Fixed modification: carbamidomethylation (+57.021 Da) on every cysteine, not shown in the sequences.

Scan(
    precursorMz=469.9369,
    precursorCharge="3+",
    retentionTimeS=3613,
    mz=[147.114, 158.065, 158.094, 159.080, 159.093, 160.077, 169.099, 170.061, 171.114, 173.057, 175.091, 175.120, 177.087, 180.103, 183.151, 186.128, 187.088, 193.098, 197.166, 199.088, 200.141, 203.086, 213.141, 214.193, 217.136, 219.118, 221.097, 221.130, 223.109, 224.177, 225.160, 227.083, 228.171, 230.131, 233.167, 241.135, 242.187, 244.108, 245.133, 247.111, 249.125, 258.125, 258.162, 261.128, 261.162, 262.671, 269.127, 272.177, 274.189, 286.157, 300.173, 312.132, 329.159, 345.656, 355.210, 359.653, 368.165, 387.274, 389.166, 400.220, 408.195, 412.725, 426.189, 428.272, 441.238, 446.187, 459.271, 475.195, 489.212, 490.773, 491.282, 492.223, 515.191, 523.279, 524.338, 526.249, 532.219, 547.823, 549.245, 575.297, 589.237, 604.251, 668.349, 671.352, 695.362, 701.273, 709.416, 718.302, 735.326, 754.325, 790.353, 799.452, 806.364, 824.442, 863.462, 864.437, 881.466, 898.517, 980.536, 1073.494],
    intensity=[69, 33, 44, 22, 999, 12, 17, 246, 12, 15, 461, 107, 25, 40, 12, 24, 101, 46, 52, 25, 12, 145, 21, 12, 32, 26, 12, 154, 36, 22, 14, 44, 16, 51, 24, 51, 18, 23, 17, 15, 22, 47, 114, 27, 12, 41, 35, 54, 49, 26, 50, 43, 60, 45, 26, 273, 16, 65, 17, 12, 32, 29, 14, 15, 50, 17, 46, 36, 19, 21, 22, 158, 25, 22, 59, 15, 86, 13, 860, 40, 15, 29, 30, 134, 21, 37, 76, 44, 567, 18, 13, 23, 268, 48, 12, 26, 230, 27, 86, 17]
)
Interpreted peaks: 175.120 (y1 +R), 274.189 (y2 +V), 387.274 (y3 +I), 524.338 (y4 +H), 262.671 (y4^2), 824.442 (y7 +NGE), 412.725 (y7^2), 881.466 (y8 +G), 441.238 (y8^2), 980.536 (y9 +V), 490.773 (y9^2), 242.187 (b2 +KL), 428.272 (b3 +W), 158.094 (y1-NH3), 863.462 (y8-H2O), 864.437 (y8-NH3), 575.297 (y10-NH3^2), 224.177 (b2-H2O), 225.160 (b2-NH3), 214.193 (a2), 159.093 (immonium W)
Suggested sequence: KLWVGNGEHIVR
How sure: firm, 99%
Also possible: none
PTMs: none; Formula: C64H102N20O16; Share of listed intensity explained: 27%; Backbone bonds with an ion: 8 of 11; Organism: Bombyx mori; Precursor neutral mass: 1406.789 Da; Cleavage: one end was not made by the enzyme; Residues the ladder does not order: K1-L2, N6-E8

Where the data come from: The analysed material came from Bombyx mori. Recorded for this sample: material: whole animal; time: egg, freshly laid (white); stage: egg. Digestion was done with trypsin. MS/MS on Orbitrap Exploris 480, fragmentation by HCD.